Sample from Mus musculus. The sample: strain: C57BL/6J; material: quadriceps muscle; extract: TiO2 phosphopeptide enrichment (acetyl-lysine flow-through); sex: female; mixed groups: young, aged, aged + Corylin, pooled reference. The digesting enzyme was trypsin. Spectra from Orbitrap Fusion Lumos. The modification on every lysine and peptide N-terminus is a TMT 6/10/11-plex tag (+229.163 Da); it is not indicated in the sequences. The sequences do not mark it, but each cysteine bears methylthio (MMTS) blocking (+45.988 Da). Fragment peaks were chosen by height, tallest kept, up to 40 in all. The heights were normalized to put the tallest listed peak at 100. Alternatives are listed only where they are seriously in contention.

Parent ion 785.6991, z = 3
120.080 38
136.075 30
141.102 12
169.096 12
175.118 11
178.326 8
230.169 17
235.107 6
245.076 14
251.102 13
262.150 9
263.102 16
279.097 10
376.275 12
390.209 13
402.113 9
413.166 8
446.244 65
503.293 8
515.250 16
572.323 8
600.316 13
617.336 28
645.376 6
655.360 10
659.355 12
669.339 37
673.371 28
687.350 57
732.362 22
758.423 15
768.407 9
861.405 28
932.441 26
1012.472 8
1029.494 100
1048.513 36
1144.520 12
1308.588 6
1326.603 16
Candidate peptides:
1. TN(+0.98)PGSVFDYDPAEDNIQSR (almost certain, 98%)
Mass error: -4.7 ppm
Matched intensity: 89%
Cleavages seen: 14 of 18
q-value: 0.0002
Measured neutral mass: 2354.075 Da
Order taken from the database: T1-N2, P3-G4, V6-D8
Fragment assignments: 120.080 = imm(F), 136.075 = imm(Y), 141.102 = int PA-CO, 169.096 = int PA, 175.118 = y1, 230.169 = tag ion, 235.107 = int FD-CO, 245.076 = int ED, 251.102 = int DY-CO, 262.150 = y2, 263.102 = int FD, 279.097 = int DY, 390.209 = y3, 413.166 = int DPAE, 446.244 = b2, 503.293 = y4, 515.250 = y9^2, 572.323 = a4, 600.316 = b4, 617.336 = y5, 659.355 = a5, 669.339 = b5-H2O, 687.350 = b5, 732.362 = y6, 768.407 = b6-H2O, 861.405 = y7, 932.441 = y8, 1012.472 = y9-NH3, 1029.494 = y9, 1048.513 = b8, 1144.520 = y10, 1308.588 = b10-H2O, 1326.603 = b10